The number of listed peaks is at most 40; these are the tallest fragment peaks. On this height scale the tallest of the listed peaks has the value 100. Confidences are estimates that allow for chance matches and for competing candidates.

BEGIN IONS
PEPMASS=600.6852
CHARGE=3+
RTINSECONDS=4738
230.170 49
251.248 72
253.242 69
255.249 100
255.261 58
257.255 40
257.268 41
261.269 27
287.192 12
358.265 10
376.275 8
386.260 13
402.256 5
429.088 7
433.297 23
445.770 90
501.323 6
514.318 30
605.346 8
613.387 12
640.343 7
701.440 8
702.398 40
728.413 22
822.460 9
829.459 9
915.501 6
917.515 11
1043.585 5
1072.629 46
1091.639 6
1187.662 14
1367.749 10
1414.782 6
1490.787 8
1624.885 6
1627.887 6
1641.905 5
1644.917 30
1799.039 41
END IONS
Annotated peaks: 376.28 [y1]; 433.30 [y2]; 605.35 [y4]; 702.40 [y5]; 1072.63 [y8]; 1187.66 [y9]; 1414.78 [y11]; 287.19 [b1]; 386.26 [b2]; 514.32 [b3]; 613.39 [b4]; 728.41 [b5]; 829.46 [b6]; 1367.75 [b11]; 358.27 [a2]; 230.17 [whole tag]
Peptide matches:
1. (+229.16)-GVQVN(+0.98)TLRPGDGK(+229.16), probability 0.99
Modified residues: a TMT 6/10/11-plex tag on the N-terminus, deamidation on N5 and a TMT 6/10/11-plex tag on K13 | Error: +1.7 ppm | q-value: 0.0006 | Protein: peptidylprolyl isomerase (A0A3Q2GBB0) | Residues: 2-14 | Neutral mass: 1799.034 Da | Stretches of unproven order: L7-R8, G10-D11

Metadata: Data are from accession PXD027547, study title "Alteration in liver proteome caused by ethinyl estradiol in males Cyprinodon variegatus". The biological material was derived from Cyprinodon variegatus. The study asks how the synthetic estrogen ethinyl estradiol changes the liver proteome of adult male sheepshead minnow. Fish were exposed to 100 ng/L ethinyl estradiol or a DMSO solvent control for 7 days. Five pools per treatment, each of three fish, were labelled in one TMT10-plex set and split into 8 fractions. Experimental condition: run type: fraction series; material: liver; sex: male; TMT mix: 5 ethinyl estradiol 100 ng/L pools and 5 solvent control (DMSO) pools; time: 7 days exposure. Protein cleavage by trypsin. Instrument used: LTQ Orbitrap Elite.